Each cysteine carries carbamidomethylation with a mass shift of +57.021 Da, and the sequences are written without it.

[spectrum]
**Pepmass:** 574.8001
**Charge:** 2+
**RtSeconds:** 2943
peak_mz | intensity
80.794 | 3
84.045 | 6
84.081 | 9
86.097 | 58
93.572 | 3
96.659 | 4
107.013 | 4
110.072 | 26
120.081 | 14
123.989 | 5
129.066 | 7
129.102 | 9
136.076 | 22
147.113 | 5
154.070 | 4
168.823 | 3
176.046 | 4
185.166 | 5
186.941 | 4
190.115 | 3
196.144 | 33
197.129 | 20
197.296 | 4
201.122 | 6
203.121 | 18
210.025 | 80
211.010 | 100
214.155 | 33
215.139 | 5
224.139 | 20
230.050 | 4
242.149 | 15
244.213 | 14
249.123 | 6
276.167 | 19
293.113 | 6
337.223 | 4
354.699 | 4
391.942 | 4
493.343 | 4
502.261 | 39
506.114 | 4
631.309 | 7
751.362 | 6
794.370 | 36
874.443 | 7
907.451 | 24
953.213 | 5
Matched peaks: E-18 immonium 84.045; L/I immonium 86.097; Y immonium 136.076; a2 214.155; b2-18 224.139; b2 242.149; y2 276.167; b3-18 337.223; y4 502.261; y5 631.309; y6 794.370; y7 907.451
Candidate: QIIYEPETR [near certain, 99%]
Modifications: none
Elemental formula: C51H81N13O17
Error: -1.5 ppm
Intensity explained: 39%
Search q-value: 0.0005
Measured neutral mass: 1147.586 Da
Residues whose order the peaks leave open: Q1-I2, P6-E7, T8-R9

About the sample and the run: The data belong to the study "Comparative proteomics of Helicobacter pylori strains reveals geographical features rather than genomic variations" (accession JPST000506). Enzyme used for proteolysis: trypsin.